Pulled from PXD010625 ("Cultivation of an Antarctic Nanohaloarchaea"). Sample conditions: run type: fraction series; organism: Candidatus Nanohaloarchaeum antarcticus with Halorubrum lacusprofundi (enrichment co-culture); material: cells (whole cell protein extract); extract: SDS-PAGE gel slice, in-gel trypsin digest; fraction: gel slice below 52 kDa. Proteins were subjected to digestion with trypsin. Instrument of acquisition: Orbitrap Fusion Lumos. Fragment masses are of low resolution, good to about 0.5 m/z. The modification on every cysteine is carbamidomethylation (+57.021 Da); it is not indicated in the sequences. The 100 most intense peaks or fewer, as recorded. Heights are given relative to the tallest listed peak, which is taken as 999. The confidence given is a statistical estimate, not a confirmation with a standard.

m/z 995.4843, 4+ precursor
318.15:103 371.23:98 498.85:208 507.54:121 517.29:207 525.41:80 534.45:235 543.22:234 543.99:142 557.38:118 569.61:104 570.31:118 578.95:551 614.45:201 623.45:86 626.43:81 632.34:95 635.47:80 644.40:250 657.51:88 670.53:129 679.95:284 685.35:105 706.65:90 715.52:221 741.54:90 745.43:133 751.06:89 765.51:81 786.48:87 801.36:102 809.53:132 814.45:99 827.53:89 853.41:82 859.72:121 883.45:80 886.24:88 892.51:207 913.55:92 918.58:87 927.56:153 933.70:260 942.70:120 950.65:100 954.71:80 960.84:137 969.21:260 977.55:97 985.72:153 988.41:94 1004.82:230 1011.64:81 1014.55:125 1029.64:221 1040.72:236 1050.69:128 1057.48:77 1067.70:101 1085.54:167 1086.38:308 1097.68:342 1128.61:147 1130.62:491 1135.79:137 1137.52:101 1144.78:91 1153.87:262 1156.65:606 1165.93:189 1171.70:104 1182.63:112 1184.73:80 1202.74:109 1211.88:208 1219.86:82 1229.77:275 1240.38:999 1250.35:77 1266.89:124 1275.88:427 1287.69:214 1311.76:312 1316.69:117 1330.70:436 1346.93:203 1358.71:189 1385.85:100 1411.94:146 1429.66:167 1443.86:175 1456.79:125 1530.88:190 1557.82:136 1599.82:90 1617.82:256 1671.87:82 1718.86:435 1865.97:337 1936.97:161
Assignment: LTRPSDAGESAAMAAAGDLDAAAFTSSLTVTHFLDAAAER (99%)
Formula: C169H268N48O61S
Monoisotopic mass: 3977.9065 Da
Backbone bonds with an ion: 26 of 39
Precursor neutral mass: 3977.908 Da
Order not fixed by the main ion series: L1-D6, G8-E9, D18-L19, D20-A22, A36-R40
Labelled peaks: 517.29 -> y5, 632.34 -> y6, 745.43 -> y7, 892.51 -> y8, 1029.64 -> y9, 1130.62 -> y10, 1229.77 -> y11, 1330.70 -> y12, 1443.86 -> y13, 1530.88 -> y14, 809.53 -> y15++, 1718.86 -> y16, 1865.97 -> y17, 933.70 -> y17++, 1936.97 -> y18, 969.21 -> y18++, 1097.68 -> y21++, 1211.88 -> y23++, 1240.38 -> y24++, 1275.88 -> y25++, 1346.93 -> y27++, 670.53 -> b6, 741.54 -> b7, 927.56 -> b9, 1014.55 -> b10, 1085.54 -> b11, 543.22 -> b11++, 1156.65 -> b12, 578.95 -> b12++, 1287.69 -> b13, 644.40 -> b13++, 1358.71 -> b14, 679.95 -> b14++, 1429.66 -> b15, 715.52 -> b15++, 751.06 -> b16++, 1557.82 -> b17, 1057.48 -> b23++, 1599.82 -> y15-H2O, 977.55 -> b21-H2O++, 1128.61 -> a12, 371.23 -> b3 or b7++, 1617.82 -> y15 or b33++